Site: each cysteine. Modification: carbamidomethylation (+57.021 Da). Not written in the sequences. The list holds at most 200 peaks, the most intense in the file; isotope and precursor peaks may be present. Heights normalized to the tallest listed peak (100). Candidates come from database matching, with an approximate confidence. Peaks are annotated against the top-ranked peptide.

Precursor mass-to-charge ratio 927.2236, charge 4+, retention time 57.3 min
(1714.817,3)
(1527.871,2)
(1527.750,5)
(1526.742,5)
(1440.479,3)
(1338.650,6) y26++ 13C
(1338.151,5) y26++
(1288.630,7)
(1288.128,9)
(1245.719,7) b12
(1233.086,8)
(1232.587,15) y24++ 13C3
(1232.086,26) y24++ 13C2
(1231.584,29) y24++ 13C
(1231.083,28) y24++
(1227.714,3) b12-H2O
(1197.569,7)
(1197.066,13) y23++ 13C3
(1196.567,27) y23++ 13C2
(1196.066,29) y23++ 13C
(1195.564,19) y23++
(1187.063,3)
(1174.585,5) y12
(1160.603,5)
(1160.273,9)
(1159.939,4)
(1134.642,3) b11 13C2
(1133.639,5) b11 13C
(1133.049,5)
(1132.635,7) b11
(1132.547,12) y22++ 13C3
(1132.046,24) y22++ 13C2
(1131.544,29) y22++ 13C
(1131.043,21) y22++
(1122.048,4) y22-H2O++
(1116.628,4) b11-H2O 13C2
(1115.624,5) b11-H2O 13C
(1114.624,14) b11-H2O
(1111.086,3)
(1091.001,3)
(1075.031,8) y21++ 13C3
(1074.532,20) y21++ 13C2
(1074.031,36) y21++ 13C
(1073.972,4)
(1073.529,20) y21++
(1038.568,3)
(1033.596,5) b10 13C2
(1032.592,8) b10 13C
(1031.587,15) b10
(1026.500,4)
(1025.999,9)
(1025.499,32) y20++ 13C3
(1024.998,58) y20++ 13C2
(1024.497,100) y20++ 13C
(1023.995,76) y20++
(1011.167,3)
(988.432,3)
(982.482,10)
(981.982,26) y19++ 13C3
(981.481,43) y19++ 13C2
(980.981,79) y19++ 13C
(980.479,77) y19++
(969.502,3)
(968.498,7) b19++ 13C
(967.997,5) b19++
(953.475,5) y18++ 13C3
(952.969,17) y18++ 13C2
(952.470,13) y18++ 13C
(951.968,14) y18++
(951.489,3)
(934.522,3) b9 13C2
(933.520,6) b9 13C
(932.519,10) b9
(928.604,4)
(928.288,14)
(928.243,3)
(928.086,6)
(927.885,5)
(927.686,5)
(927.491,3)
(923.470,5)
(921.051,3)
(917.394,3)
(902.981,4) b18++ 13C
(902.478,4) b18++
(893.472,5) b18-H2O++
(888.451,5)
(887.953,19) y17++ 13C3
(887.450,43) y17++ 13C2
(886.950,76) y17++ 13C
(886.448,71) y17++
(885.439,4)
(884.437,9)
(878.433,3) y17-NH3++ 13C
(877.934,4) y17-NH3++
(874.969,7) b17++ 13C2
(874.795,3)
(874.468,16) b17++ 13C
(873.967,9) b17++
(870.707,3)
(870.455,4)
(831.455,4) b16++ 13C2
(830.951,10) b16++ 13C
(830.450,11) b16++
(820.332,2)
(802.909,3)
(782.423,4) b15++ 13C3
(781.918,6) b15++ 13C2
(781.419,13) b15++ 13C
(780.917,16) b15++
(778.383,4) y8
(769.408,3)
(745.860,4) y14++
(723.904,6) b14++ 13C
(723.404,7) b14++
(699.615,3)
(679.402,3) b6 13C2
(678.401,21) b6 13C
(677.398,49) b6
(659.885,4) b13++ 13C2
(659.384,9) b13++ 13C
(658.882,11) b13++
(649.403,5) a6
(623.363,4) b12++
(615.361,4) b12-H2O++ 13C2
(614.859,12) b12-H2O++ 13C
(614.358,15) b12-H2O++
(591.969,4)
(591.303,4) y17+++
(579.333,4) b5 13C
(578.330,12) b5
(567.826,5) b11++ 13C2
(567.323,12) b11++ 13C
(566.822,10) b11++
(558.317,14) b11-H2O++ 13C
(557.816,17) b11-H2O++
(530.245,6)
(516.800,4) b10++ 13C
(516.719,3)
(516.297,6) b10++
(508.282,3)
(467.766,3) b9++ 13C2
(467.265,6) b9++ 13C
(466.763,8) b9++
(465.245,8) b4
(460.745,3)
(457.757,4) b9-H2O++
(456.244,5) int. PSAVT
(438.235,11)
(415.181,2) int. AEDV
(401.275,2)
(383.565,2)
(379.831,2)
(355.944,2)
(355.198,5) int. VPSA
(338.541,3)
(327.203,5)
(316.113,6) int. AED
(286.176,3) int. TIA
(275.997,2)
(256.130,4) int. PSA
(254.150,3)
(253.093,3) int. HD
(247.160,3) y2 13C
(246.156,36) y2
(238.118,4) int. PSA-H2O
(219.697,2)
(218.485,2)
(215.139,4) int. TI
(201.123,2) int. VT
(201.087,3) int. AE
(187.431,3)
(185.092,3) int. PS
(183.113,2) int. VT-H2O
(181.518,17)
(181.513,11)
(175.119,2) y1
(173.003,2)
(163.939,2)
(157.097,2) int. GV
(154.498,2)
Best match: LVHDLVPSAVTIAEDVSGMPALCRPVAEGGVGFDAR (prob. 0.99)
Mods: only the fixed ones
Calculated monoisotopic mass: 3704.8655 Da
Precursor error: -0.0 ppm
Intensity explained: 85%
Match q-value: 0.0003
From protein: 1,4-alpha-glucan branching enzyme (CHLRE_06g289850v5, A0A2K3DQ89)
Location: 417-452
Species: Chlamydomonas reinhardtii

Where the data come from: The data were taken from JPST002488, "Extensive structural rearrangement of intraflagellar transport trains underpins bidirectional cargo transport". Source species: Chlamydomonas reinhardtii. Sample details: strain: CC-4422 (dhc1b-3, mt+); genotype: dhc1b-3 temperature-sensitive dynein-2 heavy chain mutant; material: cilia; treatment: 34 °C for 10 hours, in situ DSSO cross-linking; medium: Tris-acetate-phosphate (TAP); extract: DSSO cross-linked peptides, size exclusion chromatography fraction; fraction: SEC B2. The proteins were cleaved with trypsin. MS/MS acquired on Orbitrap Eclipse.